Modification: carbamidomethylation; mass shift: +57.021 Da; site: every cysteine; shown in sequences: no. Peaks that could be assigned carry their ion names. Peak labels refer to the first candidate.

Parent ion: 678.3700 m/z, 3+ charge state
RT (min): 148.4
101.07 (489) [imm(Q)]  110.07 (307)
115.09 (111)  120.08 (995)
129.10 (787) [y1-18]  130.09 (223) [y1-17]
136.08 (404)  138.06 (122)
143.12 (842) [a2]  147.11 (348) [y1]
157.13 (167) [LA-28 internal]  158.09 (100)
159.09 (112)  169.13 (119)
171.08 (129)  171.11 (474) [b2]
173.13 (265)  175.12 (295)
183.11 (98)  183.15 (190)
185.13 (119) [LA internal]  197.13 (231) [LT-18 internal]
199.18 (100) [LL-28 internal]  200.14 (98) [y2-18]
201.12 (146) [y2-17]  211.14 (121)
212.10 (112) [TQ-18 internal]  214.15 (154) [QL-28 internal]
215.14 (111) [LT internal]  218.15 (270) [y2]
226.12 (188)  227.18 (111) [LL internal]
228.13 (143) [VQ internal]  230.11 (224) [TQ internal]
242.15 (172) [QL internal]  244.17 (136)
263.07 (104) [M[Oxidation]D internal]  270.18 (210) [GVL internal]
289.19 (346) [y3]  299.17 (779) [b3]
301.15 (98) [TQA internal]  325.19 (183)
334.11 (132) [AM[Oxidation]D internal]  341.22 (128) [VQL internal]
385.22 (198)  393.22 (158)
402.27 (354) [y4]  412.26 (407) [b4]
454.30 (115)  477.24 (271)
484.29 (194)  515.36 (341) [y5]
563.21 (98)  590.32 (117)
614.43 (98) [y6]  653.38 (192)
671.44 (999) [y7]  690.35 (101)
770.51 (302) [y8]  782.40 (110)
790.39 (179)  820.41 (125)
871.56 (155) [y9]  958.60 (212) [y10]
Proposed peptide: AVQLTQAM[Oxidation]DTSTVGVLLAAK, 99%
Mods: oxidation on M8
Molecular formula: C87H153N23O30S
Precursor error: +0.4 ppm
Source protein: Protein transport protein Sec31A (SEC31A, O94979)
Neutral mass: 2032.088 Da
Order taken from the database: A1-V2, T5-T10

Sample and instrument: The sample derives from Homo sapiens. Proteome study of primary human endothelial cells and fibroblasts activated with interleukin 1-beta, fractionated into secreted, cytoplasmic and nuclear proteins to define cell type-specific inflammatory signatures. This dataset holds the cytoplasmic fraction of stimulated dermal fibroblasts only. Sample details: material: primary fibroblasts; treatment: interleukin 1-beta; extract: cytoplasmic fraction; method: Q Exactive, data-dependent, label-free. Protease used: trypsin. MS/MS fragmentation: HCD.